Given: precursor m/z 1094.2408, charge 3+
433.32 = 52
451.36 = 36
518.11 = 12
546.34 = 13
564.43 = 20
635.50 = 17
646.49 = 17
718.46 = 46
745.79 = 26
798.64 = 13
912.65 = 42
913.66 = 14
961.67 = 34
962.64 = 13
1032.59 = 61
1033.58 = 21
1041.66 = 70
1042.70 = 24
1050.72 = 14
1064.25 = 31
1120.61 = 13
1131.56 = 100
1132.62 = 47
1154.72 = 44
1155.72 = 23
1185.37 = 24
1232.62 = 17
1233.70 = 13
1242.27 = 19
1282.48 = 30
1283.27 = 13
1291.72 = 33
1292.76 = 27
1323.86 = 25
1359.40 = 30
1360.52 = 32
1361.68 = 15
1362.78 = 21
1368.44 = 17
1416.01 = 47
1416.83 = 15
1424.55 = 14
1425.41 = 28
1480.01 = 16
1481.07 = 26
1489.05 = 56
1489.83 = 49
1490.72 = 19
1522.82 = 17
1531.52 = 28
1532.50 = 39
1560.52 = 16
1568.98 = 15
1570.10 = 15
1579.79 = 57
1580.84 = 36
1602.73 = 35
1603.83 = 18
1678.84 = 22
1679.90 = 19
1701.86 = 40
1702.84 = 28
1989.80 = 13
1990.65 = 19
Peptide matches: {"(+304.21)-QLGDNEAVTQEIVGC(+57.02)AHLENYALK(+304.21)": "near certain"}
Elemental formula: C128[13C]14H230N38[15N]2O46S; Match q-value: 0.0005; Protein: Vacuolar protein sorting-associated protein VTA1 homolog (Vta1, A6JP73)
Matched peaks: b8 = 1131.56 | y6 = 1041.66 | b7 = 1032.59 | y11 = 1579.79 | b1 = 433.32 | b8+i = 1132.62 | b23^2 = 1416.01 | b4 = 718.46 | y7 = 1154.72 | y5 = 912.65 | b13 = 1701.86 | y11+i = 1580.84 | y1 = 451.36 | b12 = 1602.73 | y8 = 1291.72 | b17^2 = 1064.25 | b22^2 = 1359.40 | y20^2 = 1282.48 | b13+i = 1702.84 | y8+i = 1292.76 | b21^2 = 1323.86 | b19^2 = 1185.37 | y6+i = 1042.70 | y7+i = 1155.72 | y12 = 1678.84 | b7+i = 1033.58 | y9 = 1362.78 | y2 = 564.43 | y12+i = 1679.90 | b20^2 = 1242.27 | b12+i = 1603.83 | b9 = 1232.62 | y3 = 635.50 | y8^2 = 646.49 | y10 = 1522.82 | y22^2 = 1368.44 | y5+i = 913.66 | b18^2 = 1120.61 | y4 = 798.64 | b9+i = 1233.70 | b2 = 546.34

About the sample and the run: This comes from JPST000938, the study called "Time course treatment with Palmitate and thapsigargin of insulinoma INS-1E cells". Organism of origin: Rattus rattus. Sample details: material: INS-1E insulinoma cells; strain: INS-1E. The proteins underwent trypsin digestion. The fragmentation method was CID, and the measurements were made on LTQ Orbitrap Velos. Expect fragment mass errors of up to 0.5 m/z.